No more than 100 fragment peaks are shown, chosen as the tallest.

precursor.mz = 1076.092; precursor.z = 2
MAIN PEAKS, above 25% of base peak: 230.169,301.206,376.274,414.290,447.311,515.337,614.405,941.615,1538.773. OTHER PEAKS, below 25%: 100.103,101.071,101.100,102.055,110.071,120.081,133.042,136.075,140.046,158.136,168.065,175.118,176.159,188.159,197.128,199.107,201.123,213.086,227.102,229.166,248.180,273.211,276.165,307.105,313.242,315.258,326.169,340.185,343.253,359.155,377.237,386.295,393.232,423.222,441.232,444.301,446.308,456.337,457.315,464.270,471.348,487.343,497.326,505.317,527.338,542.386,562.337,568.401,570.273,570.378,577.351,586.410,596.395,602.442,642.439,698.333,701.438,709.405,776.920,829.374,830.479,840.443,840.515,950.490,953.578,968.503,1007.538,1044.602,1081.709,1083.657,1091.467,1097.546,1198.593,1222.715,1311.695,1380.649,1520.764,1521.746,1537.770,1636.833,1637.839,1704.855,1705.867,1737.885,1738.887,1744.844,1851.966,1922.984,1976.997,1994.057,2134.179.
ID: [TMT6plex]-ALTVPELTQ[Deamidated]QMFDAK[TMT6plex] (99%)
Theoretical neutral mass: 2150.1699 Da; Share of listed intensity explained: 68%; Bonds covered: 12 of 14
Annotated peaks: b(3) 515.34; intact tag 230.17; y(2) 447.31; b(4) 614.41; b(1) 301.21; b(2) 414.29; y(1) 376.27; b(4)-H2O 596.40; y(11) 1537.77; b(3)-H2O 497.33; a(1) 273.21; a(4) 586.41; y(3) 562.34; y(4) 709.41; a(2) 386.30; internal PE 227.10; a(3) 487.34; y(8) 1198.59; y(6) 968.50; y(5) 840.44; internal PEL 340.19; y(7) 1097.55; imm. F 120.08; internal PELTQ[Deamidated]Q 698.33; internal PE-CO 199.11; internal PELT 441.23; b(7) 953.58; internal VPE 326.17; internal PELTQ[Deamidated] 570.27; y(12) 1636.83; internal TQ[Deamidated]Q 359.16; internal VP 197.13; imm. Q 101.07; internal TV 201.12; y(6)-H2O 950.49; b(13) 1704.86; y(13) 1737.89; imm. E 102.06

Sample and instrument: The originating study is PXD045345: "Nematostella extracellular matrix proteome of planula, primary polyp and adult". The sample comes from Nematostella vectensis. Sample conditions: material: decellularized mesoglea (extracellular matrix). The protein sample was treated with trypsin for digestion. For these measurements the instrument was Q Exactive.